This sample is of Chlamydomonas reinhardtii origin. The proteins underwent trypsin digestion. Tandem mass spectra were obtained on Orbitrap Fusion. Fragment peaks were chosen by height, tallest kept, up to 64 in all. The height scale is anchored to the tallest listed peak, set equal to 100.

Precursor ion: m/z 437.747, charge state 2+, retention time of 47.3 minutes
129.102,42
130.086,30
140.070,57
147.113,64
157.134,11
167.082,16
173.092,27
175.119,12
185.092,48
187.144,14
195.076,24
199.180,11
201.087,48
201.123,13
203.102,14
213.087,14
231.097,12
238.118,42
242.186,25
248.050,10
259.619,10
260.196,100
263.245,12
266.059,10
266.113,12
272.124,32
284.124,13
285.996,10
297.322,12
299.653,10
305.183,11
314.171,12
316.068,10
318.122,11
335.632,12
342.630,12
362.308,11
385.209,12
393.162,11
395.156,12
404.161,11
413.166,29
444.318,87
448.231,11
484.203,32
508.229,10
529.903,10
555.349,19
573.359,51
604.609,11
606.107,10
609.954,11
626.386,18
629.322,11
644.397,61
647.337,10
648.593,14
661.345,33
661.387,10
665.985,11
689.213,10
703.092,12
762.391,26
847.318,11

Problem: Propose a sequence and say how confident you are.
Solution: {"ETAEAILK": 0.99}

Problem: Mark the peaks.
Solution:
y1	147.113
y2	260.196
y4	444.318
y5	573.359
y6	644.397
b2	231.097
y1-H2O	129.102
y1-NH3	130.086
y2-H2O	242.186
y5-H2O	555.349
y6-H2O	626.386
b2-H2O	213.087
b3-H2O	284.124
b4-H2O	413.166
b5-H2O	484.203
a2	203.102
internal AEA	272.124
internal EAI	314.171
internal AEAI	385.209

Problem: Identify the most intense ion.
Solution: What appears at m/z 260.196 is y2, namely the last 2 residues (LK), charge 1+.

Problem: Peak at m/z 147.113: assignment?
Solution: The ion y1 accounts for m/z 147.113: the last residue (K), charge 1+.